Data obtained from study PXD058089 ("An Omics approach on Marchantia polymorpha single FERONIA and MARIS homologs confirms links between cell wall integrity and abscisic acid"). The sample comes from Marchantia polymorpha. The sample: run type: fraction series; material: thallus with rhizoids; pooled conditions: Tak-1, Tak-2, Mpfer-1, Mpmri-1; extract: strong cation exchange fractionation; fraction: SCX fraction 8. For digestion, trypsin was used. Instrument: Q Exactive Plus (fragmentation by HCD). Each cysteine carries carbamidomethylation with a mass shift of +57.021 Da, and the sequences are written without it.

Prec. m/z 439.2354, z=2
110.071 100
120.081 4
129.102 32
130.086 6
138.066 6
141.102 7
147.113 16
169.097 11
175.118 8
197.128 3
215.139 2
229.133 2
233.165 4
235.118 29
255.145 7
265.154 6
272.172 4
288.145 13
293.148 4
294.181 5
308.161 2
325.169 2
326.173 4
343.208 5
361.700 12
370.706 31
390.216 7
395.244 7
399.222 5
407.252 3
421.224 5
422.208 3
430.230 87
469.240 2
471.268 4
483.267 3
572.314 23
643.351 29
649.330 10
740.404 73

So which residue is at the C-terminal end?
Arginine (R)

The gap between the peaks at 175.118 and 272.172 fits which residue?
The difference is 97.054, which corresponds to proline (P), residue mass 97.053.

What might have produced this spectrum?
- HPATQAPR [high, 99%]

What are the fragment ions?
110.07 (imm(H)), 141.10 (internal-PA-CO), 169.10 (internal-PA), 175.12 (y1), 235.12 (b2), 255.15 (y2-NH3), 272.17 (y2), 288.15 (b3-H2O), 343.21 (y3), 361.70 (y7-H2O 2+), 370.71 (y7 2+), 430.23 (parent-H2O 2+), 469.24 (internal-PATQA), 471.27 (y4), 572.31 (y5), 643.35 (y6), 740.40 (y7)